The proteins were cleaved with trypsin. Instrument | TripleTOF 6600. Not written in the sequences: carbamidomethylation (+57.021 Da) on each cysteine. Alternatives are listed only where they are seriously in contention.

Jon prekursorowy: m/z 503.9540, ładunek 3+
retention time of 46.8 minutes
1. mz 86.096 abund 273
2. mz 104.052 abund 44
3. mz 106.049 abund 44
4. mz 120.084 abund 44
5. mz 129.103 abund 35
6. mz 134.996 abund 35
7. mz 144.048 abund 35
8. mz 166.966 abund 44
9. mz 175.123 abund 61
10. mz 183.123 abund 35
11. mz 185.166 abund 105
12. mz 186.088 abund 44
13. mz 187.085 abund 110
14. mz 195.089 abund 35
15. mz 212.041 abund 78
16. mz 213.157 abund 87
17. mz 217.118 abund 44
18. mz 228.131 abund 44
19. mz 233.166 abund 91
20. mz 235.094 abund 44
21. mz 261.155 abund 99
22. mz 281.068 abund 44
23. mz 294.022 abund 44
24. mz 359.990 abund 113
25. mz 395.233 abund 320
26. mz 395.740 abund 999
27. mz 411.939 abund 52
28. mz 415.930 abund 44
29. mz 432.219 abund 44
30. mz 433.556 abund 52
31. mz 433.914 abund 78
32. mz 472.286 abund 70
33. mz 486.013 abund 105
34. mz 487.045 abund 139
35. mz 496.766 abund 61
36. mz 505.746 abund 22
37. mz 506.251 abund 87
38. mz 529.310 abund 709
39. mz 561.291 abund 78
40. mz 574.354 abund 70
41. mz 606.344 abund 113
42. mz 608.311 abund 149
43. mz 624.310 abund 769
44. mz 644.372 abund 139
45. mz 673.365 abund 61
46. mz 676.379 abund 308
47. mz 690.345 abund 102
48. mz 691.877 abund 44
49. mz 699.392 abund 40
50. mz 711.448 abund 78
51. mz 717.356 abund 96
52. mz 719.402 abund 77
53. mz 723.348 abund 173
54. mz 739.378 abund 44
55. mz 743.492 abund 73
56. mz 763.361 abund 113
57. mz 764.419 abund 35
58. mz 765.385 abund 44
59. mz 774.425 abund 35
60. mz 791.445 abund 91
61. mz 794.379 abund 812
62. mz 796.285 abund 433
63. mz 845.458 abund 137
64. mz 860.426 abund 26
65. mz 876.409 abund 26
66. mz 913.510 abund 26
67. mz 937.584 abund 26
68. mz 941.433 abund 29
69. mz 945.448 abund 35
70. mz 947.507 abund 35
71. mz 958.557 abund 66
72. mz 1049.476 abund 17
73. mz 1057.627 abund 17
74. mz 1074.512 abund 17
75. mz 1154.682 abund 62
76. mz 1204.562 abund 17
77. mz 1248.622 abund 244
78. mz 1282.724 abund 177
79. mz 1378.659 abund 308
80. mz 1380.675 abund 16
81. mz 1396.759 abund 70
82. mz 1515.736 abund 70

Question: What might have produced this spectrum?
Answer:
  LNAGPVIKVNSNQR [secure]

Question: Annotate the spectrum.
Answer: 717.356 (y6), 845.458 (y7 +K), 958.557 (y8 +I), 1057.627 (y9 +V), 529.310 (y9^2), 1154.682 (y10 +P), 606.344 (y11^2 +G), 1282.724 (y12 +A), 1396.759 (y13 +N), 228.131 (b2 +LN), 86.096 (imm. L/I)